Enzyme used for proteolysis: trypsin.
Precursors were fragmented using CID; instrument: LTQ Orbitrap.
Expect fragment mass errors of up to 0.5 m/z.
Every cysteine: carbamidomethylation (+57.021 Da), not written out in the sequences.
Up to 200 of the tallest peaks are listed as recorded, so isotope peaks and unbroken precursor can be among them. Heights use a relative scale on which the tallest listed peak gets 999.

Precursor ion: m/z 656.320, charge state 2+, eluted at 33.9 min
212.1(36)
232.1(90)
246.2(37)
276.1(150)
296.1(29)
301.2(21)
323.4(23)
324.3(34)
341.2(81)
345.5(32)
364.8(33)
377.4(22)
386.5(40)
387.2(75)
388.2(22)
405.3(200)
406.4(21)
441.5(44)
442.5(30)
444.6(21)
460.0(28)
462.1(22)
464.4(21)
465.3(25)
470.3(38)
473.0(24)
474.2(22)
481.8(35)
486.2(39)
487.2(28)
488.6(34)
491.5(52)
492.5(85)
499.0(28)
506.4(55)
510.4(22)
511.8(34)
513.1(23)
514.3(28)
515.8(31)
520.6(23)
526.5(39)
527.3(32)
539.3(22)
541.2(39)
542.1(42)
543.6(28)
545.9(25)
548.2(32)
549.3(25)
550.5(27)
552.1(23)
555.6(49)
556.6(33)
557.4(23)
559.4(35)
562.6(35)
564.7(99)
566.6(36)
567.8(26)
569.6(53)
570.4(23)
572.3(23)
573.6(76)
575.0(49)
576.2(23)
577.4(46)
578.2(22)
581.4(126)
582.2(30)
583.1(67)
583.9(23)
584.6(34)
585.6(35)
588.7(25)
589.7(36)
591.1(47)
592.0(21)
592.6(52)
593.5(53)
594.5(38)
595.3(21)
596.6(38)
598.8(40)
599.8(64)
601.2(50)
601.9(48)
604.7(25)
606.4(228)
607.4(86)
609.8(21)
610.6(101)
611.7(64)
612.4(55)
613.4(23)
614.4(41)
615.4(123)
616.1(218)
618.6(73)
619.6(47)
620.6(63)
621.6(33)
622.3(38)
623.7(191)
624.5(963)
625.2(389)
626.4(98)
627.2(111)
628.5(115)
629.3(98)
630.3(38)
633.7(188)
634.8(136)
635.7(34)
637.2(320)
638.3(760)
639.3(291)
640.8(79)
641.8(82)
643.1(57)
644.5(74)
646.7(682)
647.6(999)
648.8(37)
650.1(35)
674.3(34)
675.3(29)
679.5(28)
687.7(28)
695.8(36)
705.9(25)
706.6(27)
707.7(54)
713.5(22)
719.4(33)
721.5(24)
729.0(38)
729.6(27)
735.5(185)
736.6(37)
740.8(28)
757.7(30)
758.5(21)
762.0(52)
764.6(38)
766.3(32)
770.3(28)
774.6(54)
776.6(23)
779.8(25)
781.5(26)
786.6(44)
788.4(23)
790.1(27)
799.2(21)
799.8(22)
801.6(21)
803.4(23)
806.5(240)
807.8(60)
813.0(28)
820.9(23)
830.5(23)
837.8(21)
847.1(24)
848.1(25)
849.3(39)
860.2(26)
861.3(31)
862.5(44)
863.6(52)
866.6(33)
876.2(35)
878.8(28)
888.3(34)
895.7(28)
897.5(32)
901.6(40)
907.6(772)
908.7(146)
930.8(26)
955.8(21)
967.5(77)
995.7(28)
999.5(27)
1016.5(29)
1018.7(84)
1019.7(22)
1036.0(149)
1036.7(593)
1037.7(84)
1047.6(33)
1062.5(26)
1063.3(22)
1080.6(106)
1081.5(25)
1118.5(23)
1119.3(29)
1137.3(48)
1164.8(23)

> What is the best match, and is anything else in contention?
M[Oxidation]KETAENFLGR
Probability: 99%

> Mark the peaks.
- parent-H2O^2, 647.6
- y8, 907.6
- y9, 1036.7
- y7, 806.5
- y5, 606.4
- b3, 405.3
- y6, 735.5
- b2, 276.1
- y8+i, 908.7
- b9, 1080.6
- y2, 232.1
- y5+i, 607.4
- y4, 492.5
- y9+i, 1037.7
- b8, 967.5
- b4, 506.4
- b5, 577.4
- y6+i, 736.6
- b9+i, 1081.5
- b5+i, 578.2
- b3+i, 406.4

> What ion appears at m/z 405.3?
You are looking at b3 at m/z 405.3, which corresponds to the first 3 residues (MKE), charge 1+.

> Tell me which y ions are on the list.
y2, y4, y5, y6, y7, y8 and y9.

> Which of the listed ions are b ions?
b2, b3, b4, b5, b8 and b9.